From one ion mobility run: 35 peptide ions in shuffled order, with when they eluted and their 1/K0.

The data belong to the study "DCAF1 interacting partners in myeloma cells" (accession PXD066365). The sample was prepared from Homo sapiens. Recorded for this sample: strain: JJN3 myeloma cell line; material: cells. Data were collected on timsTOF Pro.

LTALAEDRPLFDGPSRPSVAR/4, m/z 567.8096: 69.3 min, 1/K0 0.849
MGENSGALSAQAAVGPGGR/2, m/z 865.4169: 53.6 min, 1/K0 1.052
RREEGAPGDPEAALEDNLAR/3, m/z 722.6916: 62.6 min, 1/K0 0.878
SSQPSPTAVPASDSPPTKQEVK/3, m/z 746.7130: 45.0 min, 1/K0 0.886
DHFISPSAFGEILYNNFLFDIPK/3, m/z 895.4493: 117.7 min, 1/K0 1.028
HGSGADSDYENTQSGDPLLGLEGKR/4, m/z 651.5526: 66.1 min, 1/K0 0.908
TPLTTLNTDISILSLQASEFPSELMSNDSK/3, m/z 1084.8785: 117.5 min, 1/K0 1.095
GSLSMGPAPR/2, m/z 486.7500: 41.6 min, 1/K0 0.804
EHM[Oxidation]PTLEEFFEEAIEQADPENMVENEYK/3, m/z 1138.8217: 115.3 min, 1/K0 1.087
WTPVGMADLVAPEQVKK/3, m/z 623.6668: 88.1 min, 1/K0 0.891
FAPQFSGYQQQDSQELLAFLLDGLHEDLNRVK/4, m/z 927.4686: 114.1 min, 1/K0 1.068
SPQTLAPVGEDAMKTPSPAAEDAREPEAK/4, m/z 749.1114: 63.0 min, 1/K0 1.001
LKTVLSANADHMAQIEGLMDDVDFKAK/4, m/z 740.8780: 95.0 min, 1/K0 0.991
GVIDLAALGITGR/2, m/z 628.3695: 97.3 min, 1/K0 0.926
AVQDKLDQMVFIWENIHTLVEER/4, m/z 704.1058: 111.0 min, 1/K0 0.893
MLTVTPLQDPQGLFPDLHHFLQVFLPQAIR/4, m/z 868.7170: 118.7 min, 1/K0 1.091
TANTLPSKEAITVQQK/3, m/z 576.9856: 45.4 min, 1/K0 0.844
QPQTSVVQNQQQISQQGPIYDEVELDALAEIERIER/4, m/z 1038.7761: 110.5 min, 1/K0 1.096
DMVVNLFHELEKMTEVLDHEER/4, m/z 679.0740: 115.4 min, 1/K0 0.917
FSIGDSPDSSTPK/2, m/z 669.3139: 53.9 min, 1/K0 0.944
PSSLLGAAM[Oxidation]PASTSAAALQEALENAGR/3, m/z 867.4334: 102.0 min, 1/K0 1.101
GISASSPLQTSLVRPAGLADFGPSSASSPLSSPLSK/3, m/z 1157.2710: 99.6 min, 1/K0 1.109
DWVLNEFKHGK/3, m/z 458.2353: 63.3 min, 1/K0 0.730
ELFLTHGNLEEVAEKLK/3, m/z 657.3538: 88.3 min, 1/K0 0.905
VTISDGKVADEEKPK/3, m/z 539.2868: 36.9 min, 1/K0 0.840
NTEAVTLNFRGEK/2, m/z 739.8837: 51.6 min, 1/K0 0.999
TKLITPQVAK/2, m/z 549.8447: 39.3 min, 1/K0 0.857
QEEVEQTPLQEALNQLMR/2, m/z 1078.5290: 110.0 min, 1/K0 1.182
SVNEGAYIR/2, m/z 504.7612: 40.3 min, 1/K0 0.817
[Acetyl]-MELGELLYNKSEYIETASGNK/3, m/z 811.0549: 106.4 min, 1/K0 1.022
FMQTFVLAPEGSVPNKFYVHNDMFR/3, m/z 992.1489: 96.8 min, 1/K0 1.046
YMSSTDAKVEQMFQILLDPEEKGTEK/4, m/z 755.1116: 105.0 min, 1/K0 0.980
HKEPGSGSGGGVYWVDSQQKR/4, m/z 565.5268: 38.7 min, 1/K0 0.873
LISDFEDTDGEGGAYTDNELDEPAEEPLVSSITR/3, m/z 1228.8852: 101.5 min, 1/K0 1.094
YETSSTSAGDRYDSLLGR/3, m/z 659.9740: 60.6 min, 1/K0 0.848